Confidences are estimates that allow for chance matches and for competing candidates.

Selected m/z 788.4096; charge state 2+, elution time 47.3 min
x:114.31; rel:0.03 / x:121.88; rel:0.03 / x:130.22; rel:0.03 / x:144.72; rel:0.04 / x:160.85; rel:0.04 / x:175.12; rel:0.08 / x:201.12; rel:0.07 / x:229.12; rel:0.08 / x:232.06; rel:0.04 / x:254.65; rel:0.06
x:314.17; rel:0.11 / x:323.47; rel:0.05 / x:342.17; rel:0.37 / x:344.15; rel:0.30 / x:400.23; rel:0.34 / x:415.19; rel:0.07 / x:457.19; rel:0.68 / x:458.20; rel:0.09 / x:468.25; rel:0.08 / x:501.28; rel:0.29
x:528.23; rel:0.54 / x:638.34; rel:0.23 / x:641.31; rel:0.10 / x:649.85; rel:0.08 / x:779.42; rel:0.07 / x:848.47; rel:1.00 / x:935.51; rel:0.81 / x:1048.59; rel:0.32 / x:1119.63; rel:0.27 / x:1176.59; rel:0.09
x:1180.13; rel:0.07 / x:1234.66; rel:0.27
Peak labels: y7 = 848.47, y8 = 935.51, b4 = 457.19, b5 = 528.23, b3 = 342.17, y3 = 400.23, y9 = 1048.59, internal-DLD = 344.15, y4 = 501.28, y10 = 1119.63, y11 = 1234.66, y5 = 638.34, a3 = 314.17, b6 = 641.31, b11 = 1176.59, internal-DL = 229.12, y8^2 = 468.25, y1 = 175.12, internal-LS = 201.12
What it could be: {"[Acetyl]-ADLDALSPIHTPQR": 0.99}
Modifications: acetylation on the N-terminus
Calculated monoisotopic mass: 1574.8053 Da
Share of listed intensity explained: 90%
Bonds covered: 9 of 13
Measured neutral mass: 1574.805 Da
Order not shown by the fragments: A1-L3, P8-I9, P12-Q13

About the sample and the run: This sample is of Homo sapiens origin. Dissociation method: HCD.